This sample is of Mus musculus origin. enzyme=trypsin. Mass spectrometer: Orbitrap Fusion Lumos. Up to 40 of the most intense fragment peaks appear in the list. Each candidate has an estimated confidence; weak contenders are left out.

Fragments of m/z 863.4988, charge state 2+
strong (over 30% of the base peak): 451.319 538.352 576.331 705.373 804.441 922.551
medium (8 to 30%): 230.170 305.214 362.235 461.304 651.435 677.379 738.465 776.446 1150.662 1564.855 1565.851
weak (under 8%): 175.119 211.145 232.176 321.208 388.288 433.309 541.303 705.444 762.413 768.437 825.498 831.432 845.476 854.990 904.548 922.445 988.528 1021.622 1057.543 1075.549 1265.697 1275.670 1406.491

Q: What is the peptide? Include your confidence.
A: [+304.2071]-GVDEVPSSISK[+304.2071] (firm, 99%)

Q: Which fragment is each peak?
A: whole tag at 305.214, b1 at 362.235, a2 at 433.309, y1 at 451.319, b2 at 461.304, y2 at 538.352, b3 at 576.331, y3 at 651.435, a4 at 677.379, b4 at 705.373, y4 at 738.465, a5 at 776.446, b5 at 804.441, y5 at 825.498, precursor-NH3++ at 854.990, y6-H2O at 904.548, y6 at 922.551, b7 at 988.528, y7 at 1021.622, b8-H2O at 1057.543, b8 at 1075.549, y8 at 1150.662, y9 at 1265.697, b10 at 1275.670

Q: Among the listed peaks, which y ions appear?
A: y1, y2, y3, y4, y5, y6, y7, y8 and y9.

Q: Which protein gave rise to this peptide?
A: Snf2-related CREBBP activator protein (Srcap, A0A087WQ44), residues 2921 to 2931 (not unique: other genes encoding it, 1).

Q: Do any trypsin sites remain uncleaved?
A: It has none.